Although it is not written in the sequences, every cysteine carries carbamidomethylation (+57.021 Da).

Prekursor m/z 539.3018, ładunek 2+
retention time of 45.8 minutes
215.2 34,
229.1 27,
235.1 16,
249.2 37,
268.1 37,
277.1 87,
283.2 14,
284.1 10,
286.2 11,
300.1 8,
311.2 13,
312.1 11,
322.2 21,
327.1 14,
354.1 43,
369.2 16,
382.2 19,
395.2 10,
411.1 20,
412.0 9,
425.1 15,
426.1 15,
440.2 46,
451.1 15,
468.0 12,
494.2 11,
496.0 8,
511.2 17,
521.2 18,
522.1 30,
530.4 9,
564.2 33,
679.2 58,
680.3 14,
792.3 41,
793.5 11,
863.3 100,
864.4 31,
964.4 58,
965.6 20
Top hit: ITALDIEFR, probability 0.99
Modifications: none | Elemental formula: C49H80N12O15 | Monoisotopic mass: 1076.5866 Da | Intensity explained: 49% | Bond coverage: 7 of 8 | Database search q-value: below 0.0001 | Protein match: Uncharacterized UDP-glucosyltransferase YojK (yojK, O31853)
Ions assigned: b2 = 215.2, b3-18 = 268.1, b3 = 286.2, y2 = 322.2, y3 = 451.1, b5-18 = 496.0, precursor-18(2+) = 530.4, y4 = 564.2, y5 = 679.2, y5 M+1 = 680.3, y6 = 792.3, y6 M+1 = 793.5, y7 = 863.3, y7 M+1 = 864.4, y8 = 964.4, y8 M+1 = 965.6

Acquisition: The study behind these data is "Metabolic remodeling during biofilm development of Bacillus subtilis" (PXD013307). Sampled organism(s): Bacillus subtilis subsp. subtilis NCIB 3610 = ATCC 6051 = DSM 10. Recorded for this sample: strain: NCIB 3610; material: pellicle biofilm cells; time: 28 h. Digest: trypsin. The fragments were produced by HCD. Expect fragment mass errors of up to 0.5 m/z.